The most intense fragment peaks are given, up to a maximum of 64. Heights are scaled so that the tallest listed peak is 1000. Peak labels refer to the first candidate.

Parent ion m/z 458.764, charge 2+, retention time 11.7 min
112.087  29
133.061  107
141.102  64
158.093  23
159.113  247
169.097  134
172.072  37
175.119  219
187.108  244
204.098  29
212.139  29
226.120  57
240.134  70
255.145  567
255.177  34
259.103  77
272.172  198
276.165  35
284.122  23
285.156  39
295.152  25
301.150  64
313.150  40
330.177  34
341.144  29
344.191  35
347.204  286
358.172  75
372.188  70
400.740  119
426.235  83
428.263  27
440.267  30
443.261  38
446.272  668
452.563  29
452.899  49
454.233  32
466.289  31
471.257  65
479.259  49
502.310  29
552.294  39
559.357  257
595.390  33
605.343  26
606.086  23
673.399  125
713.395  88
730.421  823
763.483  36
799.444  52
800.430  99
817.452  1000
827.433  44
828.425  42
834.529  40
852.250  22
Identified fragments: imm(R-17) 112.087, y1-17 158.093, a2 159.113, b2-18 169.097, internal GN 172.072, y1 175.119, b2 187.108, b3-18 226.120, internal SGN 259.103, y2 276.165, internal GNI 285.156, y3-17 330.177, b4-17 341.144, y3 347.204, b4 358.172, y4-18 428.263, a5 443.261, y4 446.272, b5-17 454.233, b5 471.257, y5 559.357, y6 673.399, y7-17 713.395, y7 730.421, y8-18 799.444, y8-17 800.430, y8 817.452
Hits:
  VSGNIVATR - 99%
Mods: none | Formula: C38H69N13O13 | Calculated mass: 915.5138 Da | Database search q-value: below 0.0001 | Residues whose order the peaks leave open: none
Probable co-eluting peptide: KKAPAVPAAPAAPAN, 3+, precursor 458.60. Ions: y1 133.061, y2 204.098, y3 301.150, y4 372.188, b6 595.390, b8 763.483

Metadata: Organism(s): Akkermansia muciniphila ATCC BAA-835. Recorded for this sample: strain: MucT (ATCC BAA-835); material: cells; medium: basal medium; treatment: vehicle control; time: 21 h. Protease: trypsin. Spectra were acquired by HCD fragmentation; the instrument was Orbitrap Exploris 480.